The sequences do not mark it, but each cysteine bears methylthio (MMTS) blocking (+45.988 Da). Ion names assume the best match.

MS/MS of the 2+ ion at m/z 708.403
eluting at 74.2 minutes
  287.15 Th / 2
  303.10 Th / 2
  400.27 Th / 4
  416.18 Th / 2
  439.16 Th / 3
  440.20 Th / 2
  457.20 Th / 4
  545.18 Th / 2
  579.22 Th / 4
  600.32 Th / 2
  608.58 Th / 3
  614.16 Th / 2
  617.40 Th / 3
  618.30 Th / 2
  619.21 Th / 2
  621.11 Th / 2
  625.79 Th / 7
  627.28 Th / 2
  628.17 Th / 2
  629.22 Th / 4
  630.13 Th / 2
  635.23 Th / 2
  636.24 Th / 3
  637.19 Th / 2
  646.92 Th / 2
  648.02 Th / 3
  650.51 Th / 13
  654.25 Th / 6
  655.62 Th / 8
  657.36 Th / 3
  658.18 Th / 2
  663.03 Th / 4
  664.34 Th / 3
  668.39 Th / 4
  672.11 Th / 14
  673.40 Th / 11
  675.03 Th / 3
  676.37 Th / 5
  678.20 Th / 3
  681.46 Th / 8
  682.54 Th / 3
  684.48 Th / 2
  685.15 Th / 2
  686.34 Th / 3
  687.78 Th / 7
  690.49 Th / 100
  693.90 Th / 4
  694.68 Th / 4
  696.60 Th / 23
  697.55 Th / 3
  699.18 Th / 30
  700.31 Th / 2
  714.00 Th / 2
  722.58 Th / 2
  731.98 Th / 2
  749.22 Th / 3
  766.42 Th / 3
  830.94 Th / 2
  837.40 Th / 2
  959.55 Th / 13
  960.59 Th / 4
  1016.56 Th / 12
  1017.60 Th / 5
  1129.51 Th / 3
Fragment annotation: 579.22 y5; 650.51 y6 +A; 959.55 y9 +PLV; 1016.56 y10 +G; 287.15 b3 +ASQ; 400.27 b4 +L; 457.20 b5 +G; 766.42 b8 +PLV; 439.16 b5-H2O; 699.18 p-H2O^2+; 960.59 y9 M+1; 1017.60 y10 M+1
What it could be: {"ASQLGPLVAYLGAR": "99%"}
Theoretical neutral mass: 1414.7932 Da | Bonds covered: 5 of 13 | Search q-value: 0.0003 | Protein: Acyl-coenzyme A oxidase acox-1.1 (acox-1.1, O62140) | Species: Caenorhabditis elegans | Stretches of unproven order: A1-Q3, P6-V8, Y10-R14

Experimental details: The study's record names Caenorhabditis elegans and Homo sapiens. Sample details: material: whole worms; extract: anti-HA immunoprecipitate; method: Orbitrap Fusion, CID ion trap. The protease used was trypsin. Fragmentation by CID. Fragments were measured at unit resolution, so match them within 0.5 m/z.